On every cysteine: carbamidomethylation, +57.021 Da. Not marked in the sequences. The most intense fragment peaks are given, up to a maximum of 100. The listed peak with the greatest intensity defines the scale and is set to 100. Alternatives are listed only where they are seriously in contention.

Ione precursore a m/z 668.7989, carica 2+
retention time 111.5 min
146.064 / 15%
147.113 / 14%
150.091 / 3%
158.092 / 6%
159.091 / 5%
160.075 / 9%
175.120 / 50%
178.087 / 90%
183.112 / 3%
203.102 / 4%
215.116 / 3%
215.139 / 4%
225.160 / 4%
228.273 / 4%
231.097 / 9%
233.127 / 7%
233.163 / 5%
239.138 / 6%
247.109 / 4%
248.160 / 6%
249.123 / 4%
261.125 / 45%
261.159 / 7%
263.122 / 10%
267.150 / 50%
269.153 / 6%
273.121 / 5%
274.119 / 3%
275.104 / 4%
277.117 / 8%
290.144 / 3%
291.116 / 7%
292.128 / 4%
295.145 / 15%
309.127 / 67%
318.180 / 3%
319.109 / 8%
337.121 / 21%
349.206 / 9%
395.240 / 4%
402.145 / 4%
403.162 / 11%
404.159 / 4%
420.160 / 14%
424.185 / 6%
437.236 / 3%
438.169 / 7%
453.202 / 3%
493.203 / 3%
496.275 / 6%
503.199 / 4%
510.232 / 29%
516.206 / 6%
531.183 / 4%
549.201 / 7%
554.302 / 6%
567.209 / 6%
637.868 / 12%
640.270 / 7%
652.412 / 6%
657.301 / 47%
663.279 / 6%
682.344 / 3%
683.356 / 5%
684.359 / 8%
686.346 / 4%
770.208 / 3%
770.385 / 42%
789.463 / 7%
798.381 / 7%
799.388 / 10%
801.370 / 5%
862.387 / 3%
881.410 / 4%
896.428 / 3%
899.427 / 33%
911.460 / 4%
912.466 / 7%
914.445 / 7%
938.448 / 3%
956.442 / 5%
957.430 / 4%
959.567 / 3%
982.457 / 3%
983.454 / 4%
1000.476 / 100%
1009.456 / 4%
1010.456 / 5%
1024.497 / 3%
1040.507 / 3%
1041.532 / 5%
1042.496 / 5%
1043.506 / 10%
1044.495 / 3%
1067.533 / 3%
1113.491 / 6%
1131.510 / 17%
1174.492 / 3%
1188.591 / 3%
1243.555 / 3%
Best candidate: (ac)-YMTELFGYDR, leaning
Measured neutral mass: 1335.583 Da
Explained peaks: 158.092 -> y1-NH3, 175.120 -> y1, 178.087 -> a1, 203.102 -> internal-TE-CO, 231.097 -> internal-TE, 233.163 -> internal-LF-CO, 261.159 -> internal-LF, 273.121 -> y2-NH3, 290.144 -> y2, 309.127 -> a2, 318.180 -> internal-LFG, 319.109 -> b2-H2O, 337.121 -> b2, 420.160 -> b3-H2O, 438.169 -> b3, 453.202 -> y3, 493.203 -> y4-NH3, 510.232 -> y4, 549.201 -> b4-H2O, 567.209 -> b4, 640.270 -> y5-NH3, 657.301 -> y5, 770.385 -> y6, 881.410 -> y7-H2O, 899.427 -> y7, 982.457 -> y8-H2O, 983.454 -> y8-NH3, 1000.476 -> y8, 1113.491 -> y9-H2O, 1131.510 -> y9

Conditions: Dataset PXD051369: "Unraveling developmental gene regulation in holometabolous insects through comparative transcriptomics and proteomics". Source species: Bombyx mori. Recorded for this sample: material: whole animal; time: pupa, day 3 post-pupation; stage: pupa. The proteins had been digested by trypsin. Spectra were acquired by HCD fragmentation; the instrument was Orbitrap Exploris 480.